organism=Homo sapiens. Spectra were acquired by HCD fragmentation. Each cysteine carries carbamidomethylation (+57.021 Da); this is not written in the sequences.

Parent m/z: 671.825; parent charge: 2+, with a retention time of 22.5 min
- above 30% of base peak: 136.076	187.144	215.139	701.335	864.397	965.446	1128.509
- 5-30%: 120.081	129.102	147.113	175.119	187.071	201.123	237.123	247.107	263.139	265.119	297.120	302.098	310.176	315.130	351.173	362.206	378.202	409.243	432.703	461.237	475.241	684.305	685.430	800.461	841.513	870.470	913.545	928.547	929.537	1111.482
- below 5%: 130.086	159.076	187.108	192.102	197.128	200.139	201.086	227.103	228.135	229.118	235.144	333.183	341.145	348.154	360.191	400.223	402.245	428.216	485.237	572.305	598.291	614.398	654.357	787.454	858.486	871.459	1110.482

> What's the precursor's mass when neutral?
Mass (neutral) 1341.635 Da, computed as (m/z − 1.00728) × 2.

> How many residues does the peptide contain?
Length: 10 residues.

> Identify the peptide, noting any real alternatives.
#1 TLYTYPENWR (prob. 0.99)

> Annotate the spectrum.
{"136.076": "imm. Y", "175.119": "y1", "187.144": "a2", "197.128": "b2-H2O", "215.139": "b2", "227.103": "int. PE", "237.123": "int. YT-CO", "247.107": "int. YT-H2O", "265.119": "int. YT", "341.145": "int. PEN", "351.173": "y5++", "360.191": "b3-H2O", "378.202": "b3", "432.703": "y6++", "461.237": "b4-H2O", "475.241": "y3", "684.305": "y5-NH3", "701.335": "y5", "864.397": "y6", "965.446": "y7", "1111.482": "y8-NH3", "1128.509": "y8"}

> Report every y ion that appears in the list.
y1, y3, y5, y6, y7 and y8.

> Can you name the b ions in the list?
b2 and b3.

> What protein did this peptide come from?
Elongation factor 1-gamma (EEF1G, P26641), residues 5 to 14.

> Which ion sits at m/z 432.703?
The peak at m/z 432.703 comes from y6++, that is, the last 6 residues (YPENWR), charge 2+.